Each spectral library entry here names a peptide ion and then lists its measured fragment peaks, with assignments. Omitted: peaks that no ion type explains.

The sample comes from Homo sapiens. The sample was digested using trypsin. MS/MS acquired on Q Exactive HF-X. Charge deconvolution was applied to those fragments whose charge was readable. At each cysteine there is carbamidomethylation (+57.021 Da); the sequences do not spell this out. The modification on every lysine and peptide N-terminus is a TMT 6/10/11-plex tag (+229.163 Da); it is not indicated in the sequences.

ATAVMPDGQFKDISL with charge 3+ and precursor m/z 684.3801
<peaks>
	101.07 3 "imm(Q)"
	104.05 18 "imm(M)"
	120.08 24 "imm(F)"
	132.10 5 "y1"
	185.09 7 "int(PD-CO)"
	201.12 8 "y2-H2O"
	213.09 19 "int(PD)"
	219.13 12 "y2"
	230.17 59 "tag ion"
	270.11 9 "int(PDG)"
	273.21 3 "a1"
	301.21 9 "b1"
	398.17 9 "int(PDGQ)"
	402.26 11 "b2"
	445.30 7 "a3"
	455.28 3 "b3-H2O"
	473.29 69 "b3"
	531.32 2 "y7-H2O++"
	544.37 13 "a4"
	572.36 100 "b4"
	620.36 17 "int(FKD)"
	675.41 5 "a5"
	703.40 50 "b5"
	733.45 4 "int(FKDI)"
	804.50 7 "y5"
	915.48 5 "b7"
	951.57 8 "y6"
	1701.90 3 "b12-H2O"
	1719.92 16 "b12"
</peaks>
Assignment confidence: secure, 99%

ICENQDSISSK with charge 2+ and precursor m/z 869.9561
<peaks>
	230.17 100 "tag ion"
	315.26 28 "a1"
	343.25 29 "b1"
	376.28 20 "y1"
	404.12 2 "int(CEN)"
	463.31 17 "y2"
	475.29 3 "a2"
	503.29 14 "b2"
	550.34 35 "y3"
	604.33 9 "a3"
	632.33 15 "b3"
	663.42 7 "y4"
	718.38 3 "a4"
	746.37 9 "b4"
	750.46 36 "y5"
	846.44 3 "a5"
	865.48 11 "y6"
	874.43 8 "b5"
	972.43 2 "b6-NH3"
	989.46 18 "b6"
	990.46 21 "b6 M+1"
	993.54 2 "y7"
	994.54 3 "y7 M+1"
	1048.49 2 "a7"
	1058.48 4 "b7-H2O"
	1076.49 18 "b7"
	1107.58 11 "y8"
	1161.58 5 "a8"
	1171.56 2 "b8-H2O"
	1189.57 11 "b8"
	1236.63 5 "y9"
	1276.60 6 "b9"
	1363.63 3 "b10"
</peaks>
Assignment confidence: secure, 99%

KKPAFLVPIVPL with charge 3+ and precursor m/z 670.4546
<peaks>
	120.08 9 "imm(F)"
	132.10 1 "y1"
	169.10 1 "int(PA)"
	169.13 2 "int(VP-CO)"
	197.13 3 "int(VP)"
	211.14 9 "y2-H2O"
	229.15 74 "y2"
	230.17 21 "tag ion"
	310.21 2 "y3-H2O"
	587.43 1 "b1"
	916.69 1 "a2"
	944.69 5 "b2"
	1084.78 3 "a4"
	1112.77 9 "b4"
	1231.85 16 "a5"
	1259.84 53 "b5"
	1344.93 29 "a6"
	1372.93 94 "b6"
	1444.00 20 "a7"
	1472.00 100 "b7"
	1569.05 4 "b8"
	1654.14 2 "a9"
	1682.13 7 "b9"
</peaks>
Assignment confidence: secure, 99%

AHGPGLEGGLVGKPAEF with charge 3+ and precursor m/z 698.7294
<peaks>
	102.05 5 "imm(E)"
	110.07 19 "imm(H)"
	120.08 10 "imm(F)"
	141.10 7 "int(PA-CO)"
	155.08 6 "int(GP)"
	166.09 4 "y1"
	169.10 13 "int(PA)"
	201.09 3 "int(AE)"
	212.10 5 "int(GPG)"
	219.64 3 "b2++"
	228.13 5 "int(GGL)"
	230.17 92 "tag ion"
	244.09 4 "int(EGG)"
	248.15 10 "b3++"
	273.21 5 "a1"
	277.12 14 "y2-H2O"
	298.14 12 "int(PAE)"
	301.21 14 "b1"
	387.29 3 "int(GK-CO)"
	410.27 7 "a2"
	415.29 38 "int(GK)"
	438.27 31 "b2"
	463.22 11 "y4"
	495.29 39 "b3"
	514.36 17 "int(VGK)"
	564.35 4 "a4"
	583.38 5 "int(GKPA)"
	592.34 7 "b4"
	621.37 8 "a5"
	627.44 3 "int(LVGK)"
	649.36 100 "b5"
	734.45 68 "a6"
	762.45 34 "b6"
	820.48 6 "y5"
	863.49 9 "a7"
	877.50 33 "y6"
	891.49 36 "b7"
	930.50 4 "b8-H2O"
	948.51 43 "b8"
	976.57 15 "y7"
	977.54 13 "a9"
	987.52 5 "b9-H2O"
	1005.53 92 "b9"
	1090.62 14 "a10"
	1118.61 7 "b10"
	1203.69 5 "y10"
	1603.97 8 "a13"
	1631.96 5 "b13"
</peaks>
Assignment confidence: secure, 99%

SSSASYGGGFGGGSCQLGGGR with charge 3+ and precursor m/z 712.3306
<peaks>
	101.07 3 "imm(Q)"
	112.09 3 "imm(R-NH3)"
	115.05 6 "int(GG)"
	120.08 100 "imm(F)"
	133.04 7 "imm(C(cam))"
	136.08 62 "imm(Y)"
	158.09 6 "y1-NH3"
	172.07 6 "int(GGG)"
	175.12 12 "y1"
	177.10 11 "int(GF-CO)"
	205.10 8 "int(GF)"
	215.11 3 "y2-NH3"
	221.09 4 "int(YG)"
	230.17 32 "tag ion"
	232.14 6 "y2"
	248.07 3 "int(SC)"
	262.12 4 "int(GGF)"
	272.13 4 "y3-NH3"
	289.10 9 "int(CQ)"
	289.16 13 "y3"
	317.20 6 "b1"
	329.16 6 "y4-NH3"
	346.18 66 "y4"
	376.13 3 "int(SCQ)"
	404.23 7 "b2"
	442.24 3 "y5-NH3"
	459.27 33 "y5"
	463.27 4 "a3"
	473.26 4 "b3-H2O"
	491.27 19 "b3"
	534.31 11 "a4"
	544.29 6 "b4-H2O"
	562.30 40 "b4"
	570.30 8 "y6-NH3"
	587.33 19 "y6"
	621.34 10 "a5"
	631.32 39 "b5-H2O"
	649.34 75 "b5"
	730.33 5 "y7-NH3"
	747.36 23 "y7"
	784.40 11 "a6"
	794.39 18 "b6-H2O"
	812.40 18 "b6"
	834.39 15 "y8"
	851.41 5 "b7-H2O"
	869.42 29 "b7"
	873.40 2 "y9-H2O"
	891.41 21 "y9"
	898.45 7 "a8"
	908.43 5 "b8-H2O"
	926.44 27 "b8"
	948.43 36 "y10"
	955.47 12 "a9"
	965.45 4 "b9-H2O"
	983.46 65 "b9"
	987.44 3 "y11-H2O"
	988.43 5 "y11-NH3"
	1005.45 88 "y11"
	1102.54 8 "a10"
	1130.53 7 "b10"
	1152.52 10 "y12"
	1187.55 4 "b11"
	1209.54 4 "y13"
	1266.56 5 "y14"
	1323.58 8 "y15"
</peaks>
Assignment confidence: secure, 99%

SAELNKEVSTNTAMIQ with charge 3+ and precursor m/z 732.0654
<peaks>
	101.07 6 "imm(Q)"
	102.05 4 "imm(E)"
	104.05 13 "imm(M)"
	147.08 94 "y1"
	198.09 7 "int(TN-H2O)"
	216.10 8 "int(TN)"
	228.13 4 "int(LN)"
	230.17 90 "tag ion"
	243.13 4 "y2-NH3"
	260.16 39 "y2"
	317.20 8 "b1"
	388.24 6 "b2"
	517.28 17 "b3"
	586.38 3 "int(KEV)"
	630.37 8 "b4"
	744.41 4 "b5"
	1073.67 4 "a6"
	1101.67 35 "b6"
	1202.72 13 "a7"
	1230.71 93 "b7"
	1301.78 14 "a8"
	1329.78 80 "b8"
	1388.82 5 "a9"
	1398.80 20 "b9-H2O"
	1416.81 39 "b9"
	1489.86 9 "a10"
	1499.85 16 "b10-H2O"
	1517.86 32 "b10"
	1603.91 13 "a11"
	1613.89 12 "b11-H2O"
	1631.90 97 "b11"
	1704.96 37 "a12"
	1714.94 80 "b12-H2O"
	1732.95 100 "b12"
	1775.99 23 "a13"
	1785.97 37 "b13-H2O"
	1803.99 81 "b13"
	1907.04 6 "a14"
	1935.03 11 "b14"
</peaks>
Assignment confidence: secure, 99%